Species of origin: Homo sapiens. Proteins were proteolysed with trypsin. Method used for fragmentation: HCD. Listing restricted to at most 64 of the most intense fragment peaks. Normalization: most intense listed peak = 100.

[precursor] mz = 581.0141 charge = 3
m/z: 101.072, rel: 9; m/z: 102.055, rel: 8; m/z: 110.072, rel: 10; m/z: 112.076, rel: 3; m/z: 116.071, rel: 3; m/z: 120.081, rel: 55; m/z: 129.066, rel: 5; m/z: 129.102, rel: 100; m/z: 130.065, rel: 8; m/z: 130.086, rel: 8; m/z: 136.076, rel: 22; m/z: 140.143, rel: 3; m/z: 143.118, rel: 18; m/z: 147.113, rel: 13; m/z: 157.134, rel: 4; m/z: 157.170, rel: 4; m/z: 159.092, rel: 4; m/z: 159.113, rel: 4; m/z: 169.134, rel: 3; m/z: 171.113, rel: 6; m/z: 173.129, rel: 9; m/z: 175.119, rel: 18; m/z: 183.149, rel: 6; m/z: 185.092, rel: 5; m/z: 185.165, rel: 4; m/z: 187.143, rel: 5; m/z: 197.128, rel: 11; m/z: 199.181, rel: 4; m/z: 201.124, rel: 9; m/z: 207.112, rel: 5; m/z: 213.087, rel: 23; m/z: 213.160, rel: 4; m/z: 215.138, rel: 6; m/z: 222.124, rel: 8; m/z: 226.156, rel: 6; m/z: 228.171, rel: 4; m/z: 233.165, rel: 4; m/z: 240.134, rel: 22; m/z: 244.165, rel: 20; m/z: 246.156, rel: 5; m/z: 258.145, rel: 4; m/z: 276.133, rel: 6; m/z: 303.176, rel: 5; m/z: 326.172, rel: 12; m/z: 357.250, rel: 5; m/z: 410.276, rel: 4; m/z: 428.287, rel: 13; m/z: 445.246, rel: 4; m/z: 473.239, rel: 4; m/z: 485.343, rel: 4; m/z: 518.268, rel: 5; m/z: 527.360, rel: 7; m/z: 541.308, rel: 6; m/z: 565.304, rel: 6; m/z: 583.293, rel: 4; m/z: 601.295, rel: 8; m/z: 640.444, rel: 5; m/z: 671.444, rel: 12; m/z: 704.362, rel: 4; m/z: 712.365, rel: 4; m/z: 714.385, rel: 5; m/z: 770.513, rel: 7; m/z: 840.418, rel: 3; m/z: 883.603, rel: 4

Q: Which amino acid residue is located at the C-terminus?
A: Lysine (K).

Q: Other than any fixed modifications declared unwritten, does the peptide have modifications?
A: No, none to report.

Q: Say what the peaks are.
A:
147.113 → y1
244.165 → y2
357.250 → y3
485.343 → y4
671.444 → y6
770.513 → y7
883.603 → y8
258.145 → b2
129.102 → y1-H2O
130.086 → y1-NH3
226.156 → y2-H2O
240.134 → b2-H2O
712.365 → b6-H2O
840.418 → b7-H2O
102.055 → a1
326.172 → int PDI
428.287 → int SVKL
473.239 → int PDIF
601.295 → int PDIFQ
714.385 → int PDIFQL
101.072 → imm Q
120.081 → imm F

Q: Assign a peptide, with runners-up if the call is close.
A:
1. EKPDIFQLVSVKLPK | almost certain

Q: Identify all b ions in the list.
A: b2.